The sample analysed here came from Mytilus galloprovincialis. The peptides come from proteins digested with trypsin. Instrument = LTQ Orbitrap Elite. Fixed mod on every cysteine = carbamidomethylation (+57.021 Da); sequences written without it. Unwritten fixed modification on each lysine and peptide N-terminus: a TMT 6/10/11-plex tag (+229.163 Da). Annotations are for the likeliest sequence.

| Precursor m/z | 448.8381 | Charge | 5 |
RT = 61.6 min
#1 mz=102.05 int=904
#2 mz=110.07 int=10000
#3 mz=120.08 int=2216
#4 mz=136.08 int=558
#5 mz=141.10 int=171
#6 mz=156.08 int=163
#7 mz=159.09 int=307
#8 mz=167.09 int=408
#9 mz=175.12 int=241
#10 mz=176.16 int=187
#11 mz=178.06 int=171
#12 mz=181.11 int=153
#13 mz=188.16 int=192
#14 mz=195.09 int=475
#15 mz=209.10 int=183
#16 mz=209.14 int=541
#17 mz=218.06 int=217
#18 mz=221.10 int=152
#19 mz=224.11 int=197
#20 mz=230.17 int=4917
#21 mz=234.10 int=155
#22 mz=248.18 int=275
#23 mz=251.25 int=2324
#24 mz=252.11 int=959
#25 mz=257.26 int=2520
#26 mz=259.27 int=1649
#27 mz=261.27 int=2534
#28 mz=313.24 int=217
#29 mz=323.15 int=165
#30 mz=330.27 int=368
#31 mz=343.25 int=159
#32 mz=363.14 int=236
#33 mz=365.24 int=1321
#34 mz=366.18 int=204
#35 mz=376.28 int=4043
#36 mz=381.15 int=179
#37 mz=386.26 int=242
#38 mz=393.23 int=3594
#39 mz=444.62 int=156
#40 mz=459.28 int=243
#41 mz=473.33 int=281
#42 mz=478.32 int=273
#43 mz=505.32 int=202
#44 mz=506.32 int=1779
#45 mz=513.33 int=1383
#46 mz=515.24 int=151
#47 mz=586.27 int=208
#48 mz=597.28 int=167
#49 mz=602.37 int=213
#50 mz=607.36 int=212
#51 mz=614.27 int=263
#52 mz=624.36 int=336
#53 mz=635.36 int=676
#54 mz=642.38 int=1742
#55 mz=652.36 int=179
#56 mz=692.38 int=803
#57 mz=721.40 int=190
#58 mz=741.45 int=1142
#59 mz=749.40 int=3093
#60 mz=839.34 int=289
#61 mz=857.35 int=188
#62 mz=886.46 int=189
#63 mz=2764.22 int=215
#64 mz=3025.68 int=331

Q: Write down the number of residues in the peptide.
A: Residue count: 16.

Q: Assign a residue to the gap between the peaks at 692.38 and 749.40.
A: That is a gap of 57.02, so it matches glycine (G) (residue mass 57.02).

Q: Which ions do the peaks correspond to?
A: 102.05 = immonium E | 110.07 = immonium H | 120.08 = immonium F | 136.08 = immonium Y | 167.09 = internal GH-CO | 181.11 = internal HA-CO | 195.09 = internal GH | 209.10 = internal HA | 224.11 = internal NH-CO | 230.17 = intact tag | 252.11 = internal NH | 323.15 = internal GGHA | 365.24 = a1 | 366.18 = internal HVE | 376.28 = y1 | 381.15 = internal EGGH | 393.23 = b1 | 478.32 = a2 | 506.32 = b2 | 513.33 = y2 | 607.36 = a3 | 624.36 = y3-H2O | 635.36 = b3 | 642.38 = y3 | 692.38 = b4 | 741.45 = y4 | 749.40 = b5 | 886.46 = b6

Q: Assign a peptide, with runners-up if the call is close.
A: YLEGGHASGFNHVEHK
How sure: 0.99
Other candidates: none

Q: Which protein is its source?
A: Advillin (MGAL_10B091153, A0A8B6C2D1), residues 121 to 136.

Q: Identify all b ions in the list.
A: b1, b2, b3, b4, b5 and b6.

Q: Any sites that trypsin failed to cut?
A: No missed sites.